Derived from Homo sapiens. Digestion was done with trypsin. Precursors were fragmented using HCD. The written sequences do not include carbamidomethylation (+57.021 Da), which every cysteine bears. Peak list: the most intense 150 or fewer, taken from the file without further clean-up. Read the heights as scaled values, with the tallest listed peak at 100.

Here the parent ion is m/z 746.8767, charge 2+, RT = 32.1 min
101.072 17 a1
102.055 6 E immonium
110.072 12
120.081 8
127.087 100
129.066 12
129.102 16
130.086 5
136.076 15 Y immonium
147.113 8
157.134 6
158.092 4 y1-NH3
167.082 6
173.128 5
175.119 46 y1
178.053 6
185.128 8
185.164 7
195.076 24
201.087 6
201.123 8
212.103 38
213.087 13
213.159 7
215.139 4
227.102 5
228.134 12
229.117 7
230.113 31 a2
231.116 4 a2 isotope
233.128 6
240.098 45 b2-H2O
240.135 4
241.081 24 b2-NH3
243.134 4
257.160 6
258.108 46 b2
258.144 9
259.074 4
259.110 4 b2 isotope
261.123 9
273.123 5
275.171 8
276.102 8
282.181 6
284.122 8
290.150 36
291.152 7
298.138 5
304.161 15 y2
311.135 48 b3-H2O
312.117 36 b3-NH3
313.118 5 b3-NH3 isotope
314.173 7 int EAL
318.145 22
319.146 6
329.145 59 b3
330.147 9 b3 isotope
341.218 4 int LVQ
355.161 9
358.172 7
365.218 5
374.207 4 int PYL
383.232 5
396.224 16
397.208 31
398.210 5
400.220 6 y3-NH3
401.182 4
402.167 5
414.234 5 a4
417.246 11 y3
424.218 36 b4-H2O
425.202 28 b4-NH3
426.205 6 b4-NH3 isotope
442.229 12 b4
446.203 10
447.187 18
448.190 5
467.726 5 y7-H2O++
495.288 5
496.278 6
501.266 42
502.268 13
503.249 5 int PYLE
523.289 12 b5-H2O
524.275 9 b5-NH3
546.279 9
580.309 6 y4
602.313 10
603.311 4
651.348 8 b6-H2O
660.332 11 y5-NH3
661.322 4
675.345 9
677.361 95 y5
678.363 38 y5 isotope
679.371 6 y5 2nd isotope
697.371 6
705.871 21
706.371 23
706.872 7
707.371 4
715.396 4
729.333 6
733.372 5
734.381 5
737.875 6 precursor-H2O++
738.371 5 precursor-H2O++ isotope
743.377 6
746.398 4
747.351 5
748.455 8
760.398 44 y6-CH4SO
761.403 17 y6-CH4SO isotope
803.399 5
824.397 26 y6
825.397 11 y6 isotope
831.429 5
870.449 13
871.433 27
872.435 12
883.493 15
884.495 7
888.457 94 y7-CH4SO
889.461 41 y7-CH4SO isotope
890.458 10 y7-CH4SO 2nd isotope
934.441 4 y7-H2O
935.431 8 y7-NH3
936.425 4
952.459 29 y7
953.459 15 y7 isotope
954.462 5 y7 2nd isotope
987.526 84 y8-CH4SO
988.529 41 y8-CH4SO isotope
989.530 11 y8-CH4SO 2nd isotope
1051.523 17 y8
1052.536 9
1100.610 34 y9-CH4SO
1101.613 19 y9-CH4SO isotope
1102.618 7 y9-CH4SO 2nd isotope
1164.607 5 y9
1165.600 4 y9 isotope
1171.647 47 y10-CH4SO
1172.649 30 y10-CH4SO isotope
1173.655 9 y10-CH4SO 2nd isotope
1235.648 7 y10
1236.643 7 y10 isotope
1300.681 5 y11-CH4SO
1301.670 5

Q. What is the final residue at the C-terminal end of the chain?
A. Arginine, i.e. R.

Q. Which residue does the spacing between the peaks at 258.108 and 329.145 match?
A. Spacing 71.037 -> alanine (A), residue mass 71.037.

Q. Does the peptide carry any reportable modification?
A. Yes, record oxidation on M7.

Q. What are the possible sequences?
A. QEALVQM(ox)PYLER, 0.99

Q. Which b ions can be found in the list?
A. b2, b3 and b4.

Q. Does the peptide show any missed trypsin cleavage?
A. It has none.

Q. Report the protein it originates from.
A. Leucine-rich repeat-containing protein 23 (LRRC23, Q53EV4), residues 290 to 301.

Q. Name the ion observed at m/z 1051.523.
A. The signal at m/z 1051.523 corresponds to y8, namely the last 8 residues (VQMPYLER), charge 1+.